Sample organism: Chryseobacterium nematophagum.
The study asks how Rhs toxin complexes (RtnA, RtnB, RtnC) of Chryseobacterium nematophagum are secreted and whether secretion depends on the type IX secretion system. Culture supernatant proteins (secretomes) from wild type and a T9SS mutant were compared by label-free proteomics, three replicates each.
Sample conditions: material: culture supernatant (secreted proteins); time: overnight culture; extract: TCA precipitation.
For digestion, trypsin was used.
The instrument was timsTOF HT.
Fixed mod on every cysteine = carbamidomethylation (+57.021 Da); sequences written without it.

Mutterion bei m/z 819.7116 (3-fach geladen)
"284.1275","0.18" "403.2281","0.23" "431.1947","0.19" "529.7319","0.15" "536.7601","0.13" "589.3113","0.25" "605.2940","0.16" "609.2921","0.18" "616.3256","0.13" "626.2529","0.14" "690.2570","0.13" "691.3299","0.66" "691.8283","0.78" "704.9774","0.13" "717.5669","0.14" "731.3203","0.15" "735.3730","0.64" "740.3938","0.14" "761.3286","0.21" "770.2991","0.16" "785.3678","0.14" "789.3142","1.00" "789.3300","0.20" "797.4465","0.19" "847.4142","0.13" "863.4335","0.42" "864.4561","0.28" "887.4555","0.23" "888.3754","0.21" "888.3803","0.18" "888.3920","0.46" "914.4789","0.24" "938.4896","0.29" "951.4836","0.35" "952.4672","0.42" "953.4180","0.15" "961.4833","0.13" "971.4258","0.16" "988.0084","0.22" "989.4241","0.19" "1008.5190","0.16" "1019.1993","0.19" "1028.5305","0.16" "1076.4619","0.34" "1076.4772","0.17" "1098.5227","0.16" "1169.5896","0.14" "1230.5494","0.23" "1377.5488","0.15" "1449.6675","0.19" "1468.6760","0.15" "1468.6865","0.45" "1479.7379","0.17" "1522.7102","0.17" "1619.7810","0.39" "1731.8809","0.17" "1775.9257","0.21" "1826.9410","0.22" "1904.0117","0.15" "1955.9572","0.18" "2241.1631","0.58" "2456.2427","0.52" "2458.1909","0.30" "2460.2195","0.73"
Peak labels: y4 403.2281; y5 +W 589.3113; y8 +SQF 951.4836; y9 +F 1098.5227; y10 +A 1169.5896; y12++ +PD 691.3299; y13 +S 1468.6865; y14++ +T 785.3678; b8 690.2570; b9 +V 789.3142; b10 +V 888.3920; b11 +T 989.4241; b12 +S 1076.4619; y7-NH3 847.4142; b8-CH4SO 626.2529; b11-H2O 971.4258; a9 761.3286; int(PDAF) 431.1947; y12++ iso1 691.8283
Proposed sequence: AGGM[Oxidation]GDQGVVTSPDAFSQFWNAAK (0.90)
Formula: C107H157N29O36S
Theoretical neutral mass: 2456.1067 Da
From protein: Type IX secretion system protein PorV domain-containing protein (D1631_08170, A0A3M7LDE2)
Species: Chryseobacterium nematophagum
Precursor neutral mass: 2456.113 Da
Order not fixed by the main ion series: A1-G8, P13-D14, S17-F19, N21-K24